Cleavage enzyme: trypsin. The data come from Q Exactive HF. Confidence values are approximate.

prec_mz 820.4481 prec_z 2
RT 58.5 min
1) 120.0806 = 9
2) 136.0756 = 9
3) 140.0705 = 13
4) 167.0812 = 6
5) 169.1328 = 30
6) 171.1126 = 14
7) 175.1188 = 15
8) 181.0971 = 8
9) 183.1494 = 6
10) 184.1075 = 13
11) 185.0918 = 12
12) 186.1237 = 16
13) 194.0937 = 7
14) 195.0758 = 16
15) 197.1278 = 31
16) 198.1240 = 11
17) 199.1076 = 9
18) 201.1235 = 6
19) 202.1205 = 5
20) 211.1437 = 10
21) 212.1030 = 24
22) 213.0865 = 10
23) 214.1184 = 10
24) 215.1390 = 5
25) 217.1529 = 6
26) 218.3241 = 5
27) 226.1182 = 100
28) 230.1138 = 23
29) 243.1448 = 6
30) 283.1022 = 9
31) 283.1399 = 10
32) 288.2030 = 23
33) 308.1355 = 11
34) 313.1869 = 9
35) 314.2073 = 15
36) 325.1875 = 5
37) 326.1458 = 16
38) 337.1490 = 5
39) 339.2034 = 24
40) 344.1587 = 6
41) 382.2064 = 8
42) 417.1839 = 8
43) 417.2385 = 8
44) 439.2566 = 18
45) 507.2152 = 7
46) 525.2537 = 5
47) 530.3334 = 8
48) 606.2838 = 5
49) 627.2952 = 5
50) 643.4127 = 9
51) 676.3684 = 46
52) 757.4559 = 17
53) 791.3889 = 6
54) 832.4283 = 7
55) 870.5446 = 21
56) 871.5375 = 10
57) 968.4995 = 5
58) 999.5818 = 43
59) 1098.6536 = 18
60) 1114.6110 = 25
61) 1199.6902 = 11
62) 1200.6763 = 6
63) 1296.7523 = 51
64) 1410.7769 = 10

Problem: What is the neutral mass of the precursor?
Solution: The expression (m/z − 1.00728) × 2 evaluates to 1638.882 Da.

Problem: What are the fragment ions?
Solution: 175.1188 (y(1) +R), 288.2030 (y(2) +L), 530.3334 (y(4) +LE), 643.4127 (y(5) +L), 757.4559 (y(6) +N), 870.5446 (y(7) +L), 999.5818 (y(8) +E), 1098.6536 (y(9) +V), 1199.6902 (y(10) +T), 1296.7523 (y(11) +P), 1410.7769 (y(12) +N), 230.1138 (b(2) +QT), 344.1587 (b(3) +N), 212.1030 (b(2)-H2O), 213.0865 (b(2)-NH3), 326.1458 (b(3)-H2O), 202.1205 (a(2))

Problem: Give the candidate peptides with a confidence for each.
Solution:
* QTNPTVELNLLELR (high)

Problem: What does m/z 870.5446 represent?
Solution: m/z 870.5446: y(7), the last 7 residues (LNLLELR), charge 1+.

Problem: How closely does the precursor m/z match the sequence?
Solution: The calculated m/z equals 820.4543; accordingly, the error equals -7.6 ppm.